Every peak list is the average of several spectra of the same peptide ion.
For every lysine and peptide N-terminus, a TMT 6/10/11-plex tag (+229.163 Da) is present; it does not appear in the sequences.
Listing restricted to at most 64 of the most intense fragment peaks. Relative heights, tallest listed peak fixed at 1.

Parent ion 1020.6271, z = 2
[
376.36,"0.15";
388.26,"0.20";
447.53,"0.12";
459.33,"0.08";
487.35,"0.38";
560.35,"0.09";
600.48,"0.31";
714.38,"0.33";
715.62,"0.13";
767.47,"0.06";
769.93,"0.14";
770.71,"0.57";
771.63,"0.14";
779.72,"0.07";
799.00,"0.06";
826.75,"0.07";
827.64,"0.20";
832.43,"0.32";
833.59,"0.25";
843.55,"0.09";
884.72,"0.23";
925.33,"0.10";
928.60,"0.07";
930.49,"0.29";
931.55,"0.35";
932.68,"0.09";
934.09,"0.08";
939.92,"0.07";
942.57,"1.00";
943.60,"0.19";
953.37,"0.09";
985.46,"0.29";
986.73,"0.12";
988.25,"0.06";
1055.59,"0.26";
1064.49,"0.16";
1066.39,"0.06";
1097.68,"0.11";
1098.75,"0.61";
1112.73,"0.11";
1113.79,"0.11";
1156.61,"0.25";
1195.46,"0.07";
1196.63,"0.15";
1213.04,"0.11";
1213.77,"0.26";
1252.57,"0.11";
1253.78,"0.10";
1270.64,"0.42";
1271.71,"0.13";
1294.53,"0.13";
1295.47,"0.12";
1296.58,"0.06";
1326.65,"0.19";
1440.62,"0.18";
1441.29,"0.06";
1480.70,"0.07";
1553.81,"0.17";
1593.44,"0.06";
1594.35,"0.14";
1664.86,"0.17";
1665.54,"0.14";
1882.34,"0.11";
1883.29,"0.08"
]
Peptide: ASVLNLDLTNPLLAK [very strong, 99%]
Chemical formula: C87[13C]8H164N20[15N]2O26; Monoisotopic mass: 2039.2396 Da; Matched intensity: 61%; Order not shown by the fragments: A1-S2, P11-L12
Fragment annotation:
[
376.36,"0.15" <y1>;
388.26,"0.20" <b2>;
447.53,"0.12" <y2>;
459.33,"0.08" <a3>;
487.35,"0.38" <b3>;
560.35,"0.09" <y3>;
600.48,"0.31" <b4>;
714.38,"0.33" <b5>;
715.62,"0.13" <unassigned>;
767.47,"0.06" <unassigned>;
769.93,"0.14" <unassigned>;
770.71,"0.57" <y5>;
771.63,"0.14" <y5 13C>;
779.72,"0.07" <unassigned>;
799.00,"0.06" <unassigned>;
826.75,"0.07" <unassigned>;
827.64,"0.20" <b6>;
832.43,"0.32" <unassigned>;
833.59,"0.25" <unassigned>;
843.55,"0.09" <unassigned>;
884.72,"0.23" <y6>;
925.33,"0.10" <unassigned>;
928.60,"0.07" <unassigned>;
930.49,"0.29" <unassigned>;
931.55,"0.35" <unassigned>;
932.68,"0.09" <unassigned>;
934.09,"0.08" <unassigned>;
939.92,"0.07" <unassigned>;
942.57,"1.00" <b7>;
943.60,"0.19" <b7 13C>;
953.37,"0.09" <unassigned>;
985.46,"0.29" <y7>;
986.73,"0.12" <unassigned>;
988.25,"0.06" <unassigned>;
1055.59,"0.26" <b8>;
1064.49,"0.16" <unassigned>;
1066.39,"0.06" <unassigned>;
1097.68,"0.11" <unassigned>;
1098.75,"0.61" <y8>;
1112.73,"0.11" <unassigned>;
1113.79,"0.11" <unassigned>;
1156.61,"0.25" <b9>;
1195.46,"0.07" <unassigned>;
1196.63,"0.15" <y9-17>;
1213.04,"0.11" <unassigned>;
1213.77,"0.26" <y9>;
1252.57,"0.11" <unassigned>;
1253.78,"0.10" <unassigned>;
1270.64,"0.42" <b10>;
1271.71,"0.13" <b10 13C>;
1294.53,"0.13" <unassigned>;
1295.47,"0.12" <unassigned>;
1296.58,"0.06" <unassigned>;
1326.65,"0.19" <y10>;
1440.62,"0.18" <unassigned>;
1441.29,"0.06" <unassigned>;
1480.70,"0.07" <b12>;
1553.81,"0.17" <y12>;
1593.44,"0.06" <unassigned>;
1594.35,"0.14" <unassigned>;
1664.86,"0.17" <b14>;
1665.54,"0.14" <unassigned>;
1882.34,"0.11" <unassigned>;
1883.29,"0.08" <unassigned>
]

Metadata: The sample analysed here came from Zea mays. Fragmentation was done with CID. Fragment masses are of low resolution, good to about 0.5 m/z.